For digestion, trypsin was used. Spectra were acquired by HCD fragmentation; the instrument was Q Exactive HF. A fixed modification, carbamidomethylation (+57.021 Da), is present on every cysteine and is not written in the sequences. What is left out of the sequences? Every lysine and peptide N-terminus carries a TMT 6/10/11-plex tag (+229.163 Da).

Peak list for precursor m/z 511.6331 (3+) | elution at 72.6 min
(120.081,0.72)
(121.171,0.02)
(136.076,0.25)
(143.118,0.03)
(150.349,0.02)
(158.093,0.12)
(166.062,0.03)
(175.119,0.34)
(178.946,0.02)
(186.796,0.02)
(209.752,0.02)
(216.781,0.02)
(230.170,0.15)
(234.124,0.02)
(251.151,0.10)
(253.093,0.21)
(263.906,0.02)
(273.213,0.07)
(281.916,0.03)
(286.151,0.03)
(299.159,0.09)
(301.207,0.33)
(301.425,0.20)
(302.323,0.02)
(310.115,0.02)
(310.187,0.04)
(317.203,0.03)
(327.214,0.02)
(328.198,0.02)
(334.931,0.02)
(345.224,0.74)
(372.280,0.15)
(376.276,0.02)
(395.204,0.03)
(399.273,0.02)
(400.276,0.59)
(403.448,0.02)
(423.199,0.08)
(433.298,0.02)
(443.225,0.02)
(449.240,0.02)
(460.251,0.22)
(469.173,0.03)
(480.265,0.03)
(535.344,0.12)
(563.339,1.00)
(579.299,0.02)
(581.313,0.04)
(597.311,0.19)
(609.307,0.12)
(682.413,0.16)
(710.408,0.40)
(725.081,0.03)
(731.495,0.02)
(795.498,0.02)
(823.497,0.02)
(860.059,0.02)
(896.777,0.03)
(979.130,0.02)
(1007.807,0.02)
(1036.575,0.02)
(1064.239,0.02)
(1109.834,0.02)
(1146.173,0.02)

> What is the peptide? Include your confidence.
AVYFILHDGLR
Estimated confidence: 0.99

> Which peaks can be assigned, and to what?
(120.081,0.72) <F immonium>
(121.171,0.02) <?>
(136.076,0.25) <Y immonium>
(143.118,0.03) <?>
(150.349,0.02) <?>
(158.093,0.12) <y1-NH3+>
(166.062,0.03) <?>
(175.119,0.34) <y1+>
(178.946,0.02) <?>
(186.796,0.02) <?>
(209.752,0.02) <?>
(216.781,0.02) <?>
(230.170,0.15) <tag ion>
(234.124,0.02) <?>
(251.151,0.10) <internal-LH>
(253.093,0.21) <internal-HD>
(263.906,0.02) <?>
(273.213,0.07) <a1+>
(281.916,0.03) <?>
(286.151,0.03) <?>
(299.159,0.09) <y5++>
(301.207,0.33) <b1+>
(301.425,0.20) <?>
(302.323,0.02) <?>
(310.115,0.02) <internal-HDG>
(310.187,0.04) <?>
(317.203,0.03) <?>
(327.214,0.02) <y3-H2O+>
(328.198,0.02) <y3-NH3+>
(334.931,0.02) <?>
(345.224,0.74) <y3+>
(372.280,0.15) <a2+>
(376.276,0.02) <?>
(395.204,0.03) <?>
(399.273,0.02) <?>
(400.276,0.59) <b2+>
(403.448,0.02) <?>
(423.199,0.08) <internal-LHDG>
(433.298,0.02) <?>
(443.225,0.02) <y4-NH3+>
(449.240,0.02) <?>
(460.251,0.22) <y4+>
(469.173,0.03) <?>
(480.265,0.03) <?>
(535.344,0.12) <a3+>
(563.339,1.00) <b3+>
(579.299,0.02) <y5-H2O+>
(581.313,0.04) <?>
(597.311,0.19) <y5+>
(609.307,0.12) <?>
(682.413,0.16) <a4+>
(710.408,0.40) <b4+>
(725.081,0.03) <?>
(731.495,0.02) <?>
(795.498,0.02) <a5+>
(823.497,0.02) <b5+>
(860.059,0.02) <?>
(896.777,0.03) <?>
(979.130,0.02) <?>
(1007.807,0.02) <?>
(1036.575,0.02) <?>
(1064.239,0.02) <?>
(1109.834,0.02) <?>
(1146.173,0.02) <?>

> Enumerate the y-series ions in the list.
y1, y3, y4 and y5.

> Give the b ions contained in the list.
b1, b2, b3, b4 and b5.

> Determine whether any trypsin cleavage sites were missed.
No.